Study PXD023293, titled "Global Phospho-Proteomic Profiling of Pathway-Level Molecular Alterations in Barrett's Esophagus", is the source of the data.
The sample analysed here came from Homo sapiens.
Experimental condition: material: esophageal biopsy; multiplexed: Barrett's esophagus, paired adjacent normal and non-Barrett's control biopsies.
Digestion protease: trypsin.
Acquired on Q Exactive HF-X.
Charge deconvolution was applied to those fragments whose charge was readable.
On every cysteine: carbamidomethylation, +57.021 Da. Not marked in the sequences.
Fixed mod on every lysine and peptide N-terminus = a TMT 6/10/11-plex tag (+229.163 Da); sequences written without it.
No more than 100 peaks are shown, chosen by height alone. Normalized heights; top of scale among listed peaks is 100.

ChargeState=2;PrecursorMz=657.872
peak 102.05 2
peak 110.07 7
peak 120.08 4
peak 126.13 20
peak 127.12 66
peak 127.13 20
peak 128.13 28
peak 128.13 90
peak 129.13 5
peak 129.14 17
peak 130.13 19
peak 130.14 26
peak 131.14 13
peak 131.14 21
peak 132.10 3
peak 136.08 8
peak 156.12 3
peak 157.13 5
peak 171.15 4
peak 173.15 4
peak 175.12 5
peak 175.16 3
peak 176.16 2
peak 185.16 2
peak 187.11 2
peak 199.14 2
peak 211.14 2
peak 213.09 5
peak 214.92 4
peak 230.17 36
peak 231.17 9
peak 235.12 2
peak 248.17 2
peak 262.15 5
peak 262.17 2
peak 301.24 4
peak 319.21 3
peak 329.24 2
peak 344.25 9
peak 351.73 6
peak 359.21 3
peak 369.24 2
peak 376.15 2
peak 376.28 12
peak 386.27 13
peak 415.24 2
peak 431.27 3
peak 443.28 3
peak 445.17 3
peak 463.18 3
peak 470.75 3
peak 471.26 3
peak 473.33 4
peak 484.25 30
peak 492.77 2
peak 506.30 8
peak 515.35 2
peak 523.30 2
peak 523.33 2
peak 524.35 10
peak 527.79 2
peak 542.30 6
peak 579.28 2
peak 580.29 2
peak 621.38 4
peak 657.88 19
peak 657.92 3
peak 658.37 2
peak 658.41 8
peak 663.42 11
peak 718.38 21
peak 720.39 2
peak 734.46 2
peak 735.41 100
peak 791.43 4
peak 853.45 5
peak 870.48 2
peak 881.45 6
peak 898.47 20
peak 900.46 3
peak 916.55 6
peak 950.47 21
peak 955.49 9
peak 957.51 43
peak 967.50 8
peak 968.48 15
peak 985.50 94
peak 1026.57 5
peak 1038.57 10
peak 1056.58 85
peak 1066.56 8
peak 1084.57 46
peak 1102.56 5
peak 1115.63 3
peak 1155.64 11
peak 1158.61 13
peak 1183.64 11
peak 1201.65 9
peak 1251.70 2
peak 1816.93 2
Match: RHPDYSVVL (99%)
Modifications: only the fixed ones | Matched intensity: 77% | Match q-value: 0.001 | From protein: Albumin (ALB, P02768) | Species: Homo sapiens | Cleavage: one end was not made by the enzyme
Fragment annotation: [(110.07, "imm(H)"), (126.13, "reporter"), (127.12, "reporter"), (127.13, "reporter"), (128.13, "reporter"), (128.13, "reporter"), (129.13, "reporter"), (129.14, "reporter"), (130.13, "reporter"), (130.14, "reporter"), (131.14, "reporter"), (131.14, "reporter"), (132.10, "y1"), (136.08, "imm(Y)"), (171.15, "int VV-CO"), (187.11, "int SV"), (199.14, "int VV"), (213.09, "int PD"), (230.17, "tag ion"), (231.17, "y2"), (235.12, "int HP"), (376.15, "int PDY"), (386.27, "b1"), (463.18, "int PDYS"), (484.25, "b6-H2O++"), (506.30, "b2-NH3"), (523.33, "b2"), (718.38, "b4-NH3"), (735.41, "b4"), (870.48, "a5"), (881.45, "b5-NH3"), (898.47, "b5"), (957.51, "a6"), (967.50, "b6-H2O"), (968.48, "b6-NH3"), (985.50, "b6"), (1056.58, "a7"), (1066.56, "b7-H2O"), (1084.57, "b7"), (1155.64, "a8"), (1183.64, "b8")]